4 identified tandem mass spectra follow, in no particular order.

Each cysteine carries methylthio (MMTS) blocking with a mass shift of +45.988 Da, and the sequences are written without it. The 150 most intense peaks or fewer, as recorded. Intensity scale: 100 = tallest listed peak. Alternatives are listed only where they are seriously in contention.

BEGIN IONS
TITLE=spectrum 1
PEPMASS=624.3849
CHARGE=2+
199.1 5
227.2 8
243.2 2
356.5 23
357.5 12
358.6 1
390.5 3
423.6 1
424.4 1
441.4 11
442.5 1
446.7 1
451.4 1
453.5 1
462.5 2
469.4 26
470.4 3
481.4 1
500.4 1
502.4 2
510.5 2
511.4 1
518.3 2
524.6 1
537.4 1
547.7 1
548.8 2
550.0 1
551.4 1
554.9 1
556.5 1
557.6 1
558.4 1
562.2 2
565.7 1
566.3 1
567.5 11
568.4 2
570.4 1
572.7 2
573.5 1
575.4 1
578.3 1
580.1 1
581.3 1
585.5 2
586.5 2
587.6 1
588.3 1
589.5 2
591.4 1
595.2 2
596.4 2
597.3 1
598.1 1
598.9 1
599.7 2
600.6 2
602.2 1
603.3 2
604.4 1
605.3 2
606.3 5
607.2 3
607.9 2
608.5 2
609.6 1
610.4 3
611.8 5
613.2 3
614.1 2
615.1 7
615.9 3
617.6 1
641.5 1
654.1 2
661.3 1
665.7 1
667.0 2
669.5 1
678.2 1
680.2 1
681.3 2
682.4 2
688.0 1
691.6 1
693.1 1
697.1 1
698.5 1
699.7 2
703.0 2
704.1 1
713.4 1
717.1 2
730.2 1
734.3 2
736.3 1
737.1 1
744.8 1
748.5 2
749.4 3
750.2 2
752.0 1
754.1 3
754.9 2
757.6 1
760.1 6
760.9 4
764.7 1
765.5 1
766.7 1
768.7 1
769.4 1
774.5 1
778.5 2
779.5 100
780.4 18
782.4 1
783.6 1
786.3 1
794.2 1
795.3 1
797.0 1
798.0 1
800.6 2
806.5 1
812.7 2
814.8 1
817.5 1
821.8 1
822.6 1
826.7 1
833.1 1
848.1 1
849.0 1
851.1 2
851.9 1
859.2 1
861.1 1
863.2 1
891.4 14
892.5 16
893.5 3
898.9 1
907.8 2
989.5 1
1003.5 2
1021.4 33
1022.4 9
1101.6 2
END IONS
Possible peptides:
* LIEIPDPIPIK: 99%
Share of listed intensity explained: 56%
Bonds covered: 5 of 10
Marked peaks:
- 199.1: a2
- 227.2: b2
- 356.5: b3
- 390.5: y7²⁺
- 441.4: a4
- 469.4: b4
- 567.5: y5
- 568.4: y5 isotope
- 681.3: b6
- 779.5: y7
- 780.4: y7 isotope
- 891.4: b8
- 892.5: y8
- 893.5: y8 isotope
- 1021.4: y9
- 1022.4: y9 isotope

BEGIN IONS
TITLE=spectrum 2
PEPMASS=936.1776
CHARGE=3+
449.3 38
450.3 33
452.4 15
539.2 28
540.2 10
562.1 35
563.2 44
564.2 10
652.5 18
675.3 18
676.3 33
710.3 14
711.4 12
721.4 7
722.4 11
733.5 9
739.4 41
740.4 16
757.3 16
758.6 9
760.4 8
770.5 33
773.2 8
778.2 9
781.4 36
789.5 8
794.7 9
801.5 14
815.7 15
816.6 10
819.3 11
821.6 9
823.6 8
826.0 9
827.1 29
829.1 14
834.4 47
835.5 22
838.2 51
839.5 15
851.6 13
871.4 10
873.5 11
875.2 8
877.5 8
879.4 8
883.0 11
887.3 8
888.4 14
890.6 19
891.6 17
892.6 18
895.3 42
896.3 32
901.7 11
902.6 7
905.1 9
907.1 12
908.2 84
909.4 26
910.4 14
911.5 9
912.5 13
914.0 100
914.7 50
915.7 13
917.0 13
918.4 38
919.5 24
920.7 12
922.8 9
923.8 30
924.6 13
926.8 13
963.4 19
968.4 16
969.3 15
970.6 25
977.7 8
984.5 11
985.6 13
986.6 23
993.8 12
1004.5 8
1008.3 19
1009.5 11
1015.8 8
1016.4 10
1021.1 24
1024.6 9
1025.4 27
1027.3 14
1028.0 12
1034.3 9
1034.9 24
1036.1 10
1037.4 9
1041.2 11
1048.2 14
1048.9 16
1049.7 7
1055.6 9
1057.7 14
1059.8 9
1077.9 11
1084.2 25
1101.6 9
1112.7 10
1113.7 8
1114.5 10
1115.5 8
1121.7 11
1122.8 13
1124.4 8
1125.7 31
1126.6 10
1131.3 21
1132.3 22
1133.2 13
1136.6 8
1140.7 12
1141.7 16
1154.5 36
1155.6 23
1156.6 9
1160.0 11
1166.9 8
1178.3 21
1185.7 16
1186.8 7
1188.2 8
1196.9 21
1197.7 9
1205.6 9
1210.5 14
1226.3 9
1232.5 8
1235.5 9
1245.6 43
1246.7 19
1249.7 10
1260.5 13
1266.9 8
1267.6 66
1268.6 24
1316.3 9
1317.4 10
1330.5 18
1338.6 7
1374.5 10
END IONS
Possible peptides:
* LSDVPLSSLLELPSFSLIGVSLSNYR: 99%
Share of listed intensity explained: 21%
Bonds covered: 10 of 25
Marked peaks:
- 539.2: y4
- 540.2: y4 isotope
- 739.4: y6
- 740.4: y6 isotope
- 770.5: y14²⁺
- 827.1: y15²⁺
- 834.4: b16-H2O²⁺
- 838.2: y7
- 895.3: y8
- 1004.5: y18²⁺
- 1025.4: b10
- 1048.2: y19²⁺
- 1077.9: b21²⁺
- 1125.7: b22-H2O²⁺
- 1154.5: b11
- 1155.6: b11 isotope
- 1267.6: b12
- 1268.6: b12 isotope

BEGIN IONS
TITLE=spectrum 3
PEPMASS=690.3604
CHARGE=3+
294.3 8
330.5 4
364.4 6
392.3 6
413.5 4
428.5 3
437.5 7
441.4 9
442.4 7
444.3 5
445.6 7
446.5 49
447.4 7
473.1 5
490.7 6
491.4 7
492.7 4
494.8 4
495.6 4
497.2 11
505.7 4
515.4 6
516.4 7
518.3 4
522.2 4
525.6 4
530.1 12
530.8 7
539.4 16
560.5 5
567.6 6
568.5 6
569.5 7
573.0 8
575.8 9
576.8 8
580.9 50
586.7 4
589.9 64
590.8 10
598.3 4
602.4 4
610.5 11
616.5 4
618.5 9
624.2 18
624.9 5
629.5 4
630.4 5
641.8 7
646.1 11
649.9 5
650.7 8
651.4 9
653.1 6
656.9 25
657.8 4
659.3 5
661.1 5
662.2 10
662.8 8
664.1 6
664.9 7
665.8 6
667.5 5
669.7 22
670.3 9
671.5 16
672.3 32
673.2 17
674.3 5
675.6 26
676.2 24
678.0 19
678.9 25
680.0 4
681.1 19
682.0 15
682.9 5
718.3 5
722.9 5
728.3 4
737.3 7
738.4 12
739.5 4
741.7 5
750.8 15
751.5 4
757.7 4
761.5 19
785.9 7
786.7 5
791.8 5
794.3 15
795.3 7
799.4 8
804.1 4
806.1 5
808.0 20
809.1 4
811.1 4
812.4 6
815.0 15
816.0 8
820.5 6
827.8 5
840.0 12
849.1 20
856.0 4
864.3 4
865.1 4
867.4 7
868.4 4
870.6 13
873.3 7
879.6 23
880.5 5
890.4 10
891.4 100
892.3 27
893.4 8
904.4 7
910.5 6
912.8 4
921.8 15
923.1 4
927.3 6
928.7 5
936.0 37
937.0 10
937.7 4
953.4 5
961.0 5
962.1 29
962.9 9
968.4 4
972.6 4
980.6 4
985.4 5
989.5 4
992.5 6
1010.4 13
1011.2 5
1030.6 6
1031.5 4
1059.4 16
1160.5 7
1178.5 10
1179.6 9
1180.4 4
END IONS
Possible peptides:
* TPIEKPKDTPAPGSYNPEK: 90%
Share of listed intensity explained: 36%
Bonds covered: 11 of 18
Marked peaks:
- 446.5: y8²⁺ or b8-H2O²⁺
- 530.1: y10²⁺
- 580.9: y11²⁺
- 589.9: b11²⁺
- 656.9: y18³⁺
- 737.3: y6
- 750.8: y14²⁺
- 794.3: y7 or b7
- 815.0: y15²⁺
- 840.0: b16-H2O²⁺
- 849.1: b16²⁺
- 879.6: y16²⁺
- 891.4: y8
- 892.3: y8 isotope
- 936.0: y17²⁺
- 962.1: b18²⁺
- 1010.4: b9
- 1011.2: b9 isotope
- 1059.4: y10
- 1178.5: b11
- 1179.6: b11 isotope

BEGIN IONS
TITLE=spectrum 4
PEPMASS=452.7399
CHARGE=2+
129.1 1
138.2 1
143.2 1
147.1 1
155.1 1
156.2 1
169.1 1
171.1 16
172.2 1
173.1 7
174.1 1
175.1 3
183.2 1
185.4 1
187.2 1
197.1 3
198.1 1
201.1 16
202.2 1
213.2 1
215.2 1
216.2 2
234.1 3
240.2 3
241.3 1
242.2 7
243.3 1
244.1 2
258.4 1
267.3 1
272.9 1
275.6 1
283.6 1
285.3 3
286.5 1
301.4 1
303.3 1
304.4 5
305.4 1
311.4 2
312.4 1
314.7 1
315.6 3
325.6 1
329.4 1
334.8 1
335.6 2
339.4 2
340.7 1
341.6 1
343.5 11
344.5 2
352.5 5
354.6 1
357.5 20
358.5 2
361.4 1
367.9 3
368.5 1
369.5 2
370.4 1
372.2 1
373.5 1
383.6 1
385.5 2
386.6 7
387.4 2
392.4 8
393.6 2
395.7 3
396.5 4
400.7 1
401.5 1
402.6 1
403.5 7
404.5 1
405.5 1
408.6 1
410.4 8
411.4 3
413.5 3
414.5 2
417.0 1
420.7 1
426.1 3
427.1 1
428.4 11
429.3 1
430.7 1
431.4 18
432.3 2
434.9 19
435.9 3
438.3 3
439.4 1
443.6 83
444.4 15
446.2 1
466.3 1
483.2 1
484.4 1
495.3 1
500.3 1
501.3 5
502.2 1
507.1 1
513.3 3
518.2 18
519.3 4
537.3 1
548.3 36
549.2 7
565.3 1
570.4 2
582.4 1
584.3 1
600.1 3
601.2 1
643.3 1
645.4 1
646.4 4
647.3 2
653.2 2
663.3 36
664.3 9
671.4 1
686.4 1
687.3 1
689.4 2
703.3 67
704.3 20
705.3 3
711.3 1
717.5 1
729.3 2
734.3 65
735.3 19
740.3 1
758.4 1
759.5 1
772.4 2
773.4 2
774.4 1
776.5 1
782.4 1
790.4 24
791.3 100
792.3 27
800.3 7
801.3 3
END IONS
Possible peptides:
* IGADVGGTSK: 99%
Share of listed intensity explained: 50%
Bonds covered: 6 of 9
Marked peaks:
- 171.1: b2
- 234.1: y2
- 242.2: b3
- 392.4: y4
- 393.6: y4 isotope
- 438.3: b5-H2O
- 439.4: b5-H2O isotope
- 443.6: precursor-H2O²⁺
- 513.3: b6
- 548.3: y6
- 549.2: y6 isotope
- 646.4: y7-NH3
- 647.3: y7-NH3 isotope
- 663.3: y7
- 664.3: y7 isotope
- 734.3: y8
- 735.3: y8 isotope
- 773.4: y9-H2O
- 774.4: y9-H2O isotope
- 791.3: y9
- 792.3: y9 isotope

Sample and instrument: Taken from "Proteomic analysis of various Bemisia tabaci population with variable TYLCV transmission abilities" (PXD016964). organism=Bemisia tabaci. Experimental condition: material: whole adult insects; medium: cotton seedlings. Proteins were cut into peptides with trypsin. For these measurements the instrument was LTQ Orbitrap Velos. Fragment m/z values are accurate only to about 0.5.